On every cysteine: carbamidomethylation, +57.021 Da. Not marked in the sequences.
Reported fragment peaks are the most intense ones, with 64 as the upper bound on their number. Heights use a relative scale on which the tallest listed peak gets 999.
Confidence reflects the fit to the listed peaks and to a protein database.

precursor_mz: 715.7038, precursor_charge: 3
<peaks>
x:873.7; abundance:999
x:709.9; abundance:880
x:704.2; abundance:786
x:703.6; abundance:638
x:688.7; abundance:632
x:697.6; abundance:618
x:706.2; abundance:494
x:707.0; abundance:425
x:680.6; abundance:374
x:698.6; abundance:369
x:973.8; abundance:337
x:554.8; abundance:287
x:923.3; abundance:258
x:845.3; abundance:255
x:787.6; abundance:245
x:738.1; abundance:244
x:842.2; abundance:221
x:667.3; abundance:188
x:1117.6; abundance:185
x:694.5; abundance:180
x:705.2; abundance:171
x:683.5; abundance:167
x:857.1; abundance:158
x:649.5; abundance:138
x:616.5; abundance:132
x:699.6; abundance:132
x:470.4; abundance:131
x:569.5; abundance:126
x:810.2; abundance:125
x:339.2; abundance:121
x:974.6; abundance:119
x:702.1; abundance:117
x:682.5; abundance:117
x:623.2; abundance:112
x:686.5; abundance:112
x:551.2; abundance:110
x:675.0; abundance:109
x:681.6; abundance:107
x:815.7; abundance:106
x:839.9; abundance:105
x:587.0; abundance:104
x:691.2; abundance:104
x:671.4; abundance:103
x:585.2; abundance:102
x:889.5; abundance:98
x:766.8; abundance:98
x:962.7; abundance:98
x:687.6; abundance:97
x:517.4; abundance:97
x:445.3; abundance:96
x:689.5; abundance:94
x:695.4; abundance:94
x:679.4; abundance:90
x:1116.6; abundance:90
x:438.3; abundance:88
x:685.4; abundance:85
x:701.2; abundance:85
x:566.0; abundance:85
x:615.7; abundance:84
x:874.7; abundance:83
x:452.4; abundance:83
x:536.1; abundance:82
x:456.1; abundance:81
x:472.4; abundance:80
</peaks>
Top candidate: QATVGDVNTERPGM(ox)LDLKGK
Probability: 99%
Other contenders: none
Modifications: oxidation on M14; Explained intensity: 29%; Cleavages seen: 9 of 19; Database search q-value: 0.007; From protein: Acyl-CoA-binding protein (DBI, A0A5F5PJZ0); Residues: 95-114; Protein's organism: Equus caballus; Order not shown by the fragments: Q1-A2, T9-E10, R11-D16, L17-K20
Assignments: y4 (445.3), y10^2 (566.0), b7 (671.4), y12^2 (680.6), precursor-H2O^3 (709.9), y13^2 (738.1), y14^2 (787.6), y15^2 (845.3), y16^2 (873.7), y17^2 (923.3), y18^2 (973.8)

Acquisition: The sample analysed here came from Equus caballus. The study characterizes oxytocinase (LNPEP) and oxytocin (OXT) in mares across reproductive states and tissues. For LC-MS/MS, SDS-PAGE gel bands at the expected molecular weights of LNPEP (about 115-150 kDa) and OXT (about 10-17 kDa) were excised from equine tissue extracts to confirm protein identity. Digestion was done with trypsin. Acquisition was done on Orbitrap Fusion. Expect fragment mass errors of up to 0.5 m/z.